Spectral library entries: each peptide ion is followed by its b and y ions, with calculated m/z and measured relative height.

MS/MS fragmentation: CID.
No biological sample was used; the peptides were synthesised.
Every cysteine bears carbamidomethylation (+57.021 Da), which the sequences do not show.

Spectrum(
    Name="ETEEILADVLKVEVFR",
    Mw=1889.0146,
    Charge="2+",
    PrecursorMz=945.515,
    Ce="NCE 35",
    mzs=[322.187, 360.140, 421.256, 489.183, 495.311, 550.298, 588.343, 602.267, 621.335, 644.885, 649.367, 701.427, 715.351, 735.390, 765.948, 777.462, 786.388, 830.469, 858.459, 880.993, 890.546, 901.415, 989.614, 1000.483, 1104.641, 1113.567, 1175.678, 1241.662, 1288.762, 1340.731, 1401.846, 1469.773, 1530.889, 1568.842, 1659.932, 1715.910],
    intensities=[3, 3, 9, 14, 4, 20, 4, 16, 4, 14, 34, 19, 6, 1, 20, 39, 39, 13, 10, 21, 46, 22, 40, 15, 84, 7, 100, 7, 88, 14, 16, 8, 3, 2, 1, 6],
    assignment=["y2", "b3", "y3", "b4", "y8++", "y4", "y10++", "b5", "b11++", "y11++", "y5", "y12++", "b6", "b13++", "y13++", "y6", "b7", "y14++", "b15++", "y15++", "y7", "b8", "y8", "b9", "y9", "b10", "y10", "b11", "y11", "b12", "y12", "b13", "y13", "b14", "y14", "b15"]
)

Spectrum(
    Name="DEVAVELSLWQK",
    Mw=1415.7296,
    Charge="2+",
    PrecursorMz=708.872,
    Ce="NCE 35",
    mzs=[245.077, 275.171, 344.145, 415.182, 452.250, 461.251, 501.785, 514.251, 537.303, 574.335, 586.837, 643.293, 651.359, 661.367, 756.377, 774.451, 843.409, 903.493, 956.494, 1002.562, 1073.599, 1142.573, 1172.667, 1270.631],
    intensities=[11, 9, 22, 32, 1, 90, 1, 34, 1, 72, 15, 34, 2, 85, 65, 42, 64, 100, 33, 37, 42, 39, 9, 26],
    assignment=["b2", "y2", "b3", "b4", "y7++", "y3", "y8++", "b5", "y9++", "y4", "y10++", "b6", "y11++", "y5", "b7", "y6", "b8", "y7", "b9", "y8", "y9", "b10", "y10", "b11"]
)

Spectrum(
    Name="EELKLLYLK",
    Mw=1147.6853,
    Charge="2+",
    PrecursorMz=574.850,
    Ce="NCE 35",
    mzs=[250.639, 259.092, 260.197, 325.218, 372.177, 389.265, 423.260, 445.255, 445.807, 500.271, 501.797, 510.329, 536.344, 613.356, 649.428, 726.440, 777.523, 889.503, 890.607, 1002.587, 1019.650],
    intensities=[1, 18, 26, 2, 9, 9, 48, 4, 100, 8, 16, 27, 46, 9, 83, 21, 41, 24, 61, 44, 3],
    assignment=["b4++", "b2", "y2", "y5++", "b3", "y6++", "y3", "b7++", "y7++", "b4", "b8++", "y8++", "y4", "b5", "y5", "b6", "y6", "b7", "y7", "b8", "y8"]
)

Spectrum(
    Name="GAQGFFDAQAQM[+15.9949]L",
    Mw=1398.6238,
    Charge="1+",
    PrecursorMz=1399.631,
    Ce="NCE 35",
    mzs=[407.196, 461.214, 478.233, 606.292, 608.283, 677.329, 723.310, 792.356, 794.347, 922.405, 939.424, 993.442, 1086.492, 1121.501, 1143.514, 1268.536, 1271.573, 1342.610],
    intensities=[3, 3, 5, 19, 5, 29, 10, 14, 32, 77, 26, 94, 24, 98, 32, 100, 32, 1],
    assignment=["y3", "b5", "y4", "y5", "b6", "y6", "b7", "y7", "b8", "b9", "y8", "b10", "y9", "b11", "y10", "b12", "y11", "y12"]
)

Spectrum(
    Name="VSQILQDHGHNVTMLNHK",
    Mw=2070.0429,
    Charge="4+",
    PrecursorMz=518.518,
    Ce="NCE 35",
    mzs=[147.113, 171.104, 187.108, 199.611, 256.153, 284.172, 315.166, 319.504, 321.673, 365.191, 372.197, 372.525, 384.198, 398.215, 410.539, 421.731, 428.250, 429.884, 443.562, 461.243, 477.244, 478.753, 489.754, 510.913, 511.299, 541.334, 548.607, 558.283, 575.793, 596.633, 615.305, 642.320, 642.339, 644.322, 657.999, 664.839, 669.393, 701.836, 715.363, 743.387, 780.883, 784.420, 822.407, 837.425, 842.455, 878.949, 921.479, 956.498, 1115.559, 1229.602],
    intensities=[1, 1, 6, 1, 1, 1, 2, 1, 1, 1, 3, 3, 1, 1, 3, 1, 6, 3, 10, 1, 3, 2, 2, 6, 6, 1, 17, 2, 1, 1, 3, 4, 4, 3, 100, 3, 1, 1, 1, 9, 1, 1, 4, 1, 1, 2, 1, 1, 1, 1],
    assignment=["y1", "y4+++", "b2", "y3++", "y4++", "y2", "b3", "y8+++", "y5++", "y9+++", "y6++", "b10+++", "y10+++", "y3", "b11+++", "y7++", "b4", "y11+++", "b12+++", "b8++", "b13+++", "y8++", "b9++", "y13+++", "y4", "b5", "y14+++", "b10++", "y10++", "b16+++", "b11++", "b17+++", "y5", "y11++", "y17+++", "b12++", "b6", "y12++", "b13++", "y6", "b14++", "b7", "y14++", "b15++", "y7", "y15++", "b8", "y8", "b10", "b11"]
)

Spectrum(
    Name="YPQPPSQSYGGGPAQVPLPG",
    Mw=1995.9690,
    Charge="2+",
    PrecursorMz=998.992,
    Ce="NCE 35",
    mzs=[286.176, 383.229, 389.182, 482.297, 486.235, 583.287, 610.356, 670.320, 681.393, 778.446, 798.378, 835.467, 885.410, 892.489, 949.510, 1048.473, 1105.495, 1112.573, 1162.516, 1199.605, 1219.538, 1316.591, 1327.664, 1387.628, 1414.696, 1511.749, 1515.686, 1608.802, 1614.755, 1711.807, 1736.860, 1824.891],
    intensities=[1, 27, 1, 11, 1, 1, 2, 1, 1, 5, 9, 3, 5, 4, 7, 9, 4, 2, 5, 3, 8, 1, 1, 5, 1, 1, 29, 2, 100, 1, 1, 24],
    assignment=["y3", "y4", "b3", "y5", "b4", "b5", "y6", "b6", "y7", "y8", "b7", "y9", "b8", "y10", "y11", "b9", "b10", "y12", "b11", "y13", "b12", "b13", "y14", "b14", "y15", "y16", "b15", "y17", "b16", "b17", "y18", "b18"]
)

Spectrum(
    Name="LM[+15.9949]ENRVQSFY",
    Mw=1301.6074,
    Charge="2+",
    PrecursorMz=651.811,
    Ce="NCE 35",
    mzs=[182.081, 261.127, 329.150, 380.195, 390.169, 400.208, 416.182, 444.224, 457.230, 487.740, 504.212, 521.751, 544.240, 561.274, 595.269, 643.309, 660.313, 759.382, 799.410, 887.440, 913.453, 974.472, 1042.495, 1121.541, 1189.531],
    intensities=[1, 6, 22, 1, 3, 1, 18, 12, 1, 19, 2, 1, 24, 100, 3, 21, 9, 40, 4, 94, 6, 34, 21, 7, 1],
    assignment=["y1", "b2", "y2", "b6++", "b3", "y6++", "y3", "b7++", "y7++", "b8++", "b4", "y8++", "y4", "b9++", "y9++", "y5", "b5", "b6", "y6", "b7", "y7", "b8", "y8", "b9", "y9"]
)

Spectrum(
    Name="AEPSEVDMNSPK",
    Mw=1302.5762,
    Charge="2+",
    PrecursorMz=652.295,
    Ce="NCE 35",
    mzs=[201.087, 244.166, 298.140, 331.198, 385.172, 395.692, 445.241, 460.213, 514.214, 552.255, 576.281, 613.283, 691.308, 728.310, 790.376, 859.350, 919.419, 973.393, 1006.451, 1060.425, 1103.504, 1157.478],
    intensities=[1, 1, 1, 1, 1, 1, 1, 1, 1, 100, 1, 2, 2, 1, 3, 1, 1, 1, 1, 1, 7, 1],
    assignment=["b2", "y2", "b3", "y3", "b4", "y7++", "y4", "y8++", "b5", "y10++", "y5", "b6", "y6", "b7", "y7", "b8", "y8", "b9", "y9", "b10", "y10", "b11"]
)

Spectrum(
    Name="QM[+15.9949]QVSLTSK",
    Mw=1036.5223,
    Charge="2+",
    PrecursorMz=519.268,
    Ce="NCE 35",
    mzs=[147.113, 234.145, 268.158, 276.101, 335.193, 381.721, 448.277, 455.239, 503.228, 535.309, 590.260, 634.377, 703.344, 762.436, 804.392, 891.424, 909.471],
    intensities=[1, 8, 1, 5, 24, 5, 22, 4, 5, 100, 1, 20, 1, 27, 2, 6, 2],
    assignment=["y1", "y2", "y5++", "b2", "y3", "y7++", "y4", "y8++", "b4", "y5", "b5", "y6", "b6", "y7", "b7", "b8", "y8"]
)